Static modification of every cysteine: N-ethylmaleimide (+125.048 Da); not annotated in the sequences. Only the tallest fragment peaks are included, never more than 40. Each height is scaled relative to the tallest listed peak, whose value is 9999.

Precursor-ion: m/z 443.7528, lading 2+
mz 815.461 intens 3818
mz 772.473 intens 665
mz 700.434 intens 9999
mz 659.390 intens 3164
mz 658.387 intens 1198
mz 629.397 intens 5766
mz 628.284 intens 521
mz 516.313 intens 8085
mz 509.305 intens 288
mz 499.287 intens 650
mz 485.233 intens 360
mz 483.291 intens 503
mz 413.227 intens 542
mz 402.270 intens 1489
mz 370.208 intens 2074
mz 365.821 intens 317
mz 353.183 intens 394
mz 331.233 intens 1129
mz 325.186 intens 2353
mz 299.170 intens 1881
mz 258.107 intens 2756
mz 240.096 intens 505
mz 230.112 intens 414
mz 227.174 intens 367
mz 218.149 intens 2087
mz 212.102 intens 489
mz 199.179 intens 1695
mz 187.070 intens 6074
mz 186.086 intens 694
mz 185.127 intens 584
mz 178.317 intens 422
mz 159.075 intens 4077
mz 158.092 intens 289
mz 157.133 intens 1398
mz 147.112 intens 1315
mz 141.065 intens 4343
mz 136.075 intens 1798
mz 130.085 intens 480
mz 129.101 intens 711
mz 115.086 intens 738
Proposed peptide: ADALNALAK [0.99]
Molecular formula: C38H67N11O13
Monoisotopic mass: 885.4920 Da
Mass error: -1.1 ppm
Backbone bonds with an ion: 8 of 8
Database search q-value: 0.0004
Measured neutral mass: 885.491 Da
Order not fixed by the main ion series: none
Peak assignments: 129.101 (y1-H2O), 130.085 (y1-NH3), 147.112 (y1), 157.133 (internal AL-CO), 158.092 (internal NA-CO), 159.075 (a2), 185.127 (internal AL), 186.086 (internal NA), 187.070 (b2), 218.149 (y2), 230.112 (a3), 240.096 (b3-H2O), 258.107 (b3), 299.170 (internal ALN), 331.233 (y3), 353.183 (b4-H2O), 370.208 (internal ALNA), 402.270 (y4), 485.233 (b5), 499.287 (y5-NH3), 516.313 (y5), 629.397 (y6), 700.434 (y7), 815.461 (y8)

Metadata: Organisms in this study: Yarrowia lipolytica and Rhodotorula toruloides. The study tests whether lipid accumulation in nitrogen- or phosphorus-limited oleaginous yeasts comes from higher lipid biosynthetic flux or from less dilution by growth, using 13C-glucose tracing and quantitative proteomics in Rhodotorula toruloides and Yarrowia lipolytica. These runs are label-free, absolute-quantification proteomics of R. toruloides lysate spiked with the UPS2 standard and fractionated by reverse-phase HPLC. Recorded for this sample: strain: IFO0880; material: cells; method: label-free data-dependent acquisition, Orbitrap Fusion Lumos. The enzyme used for digestion was trypsin. The spectra were recorded with HCD fragmentation.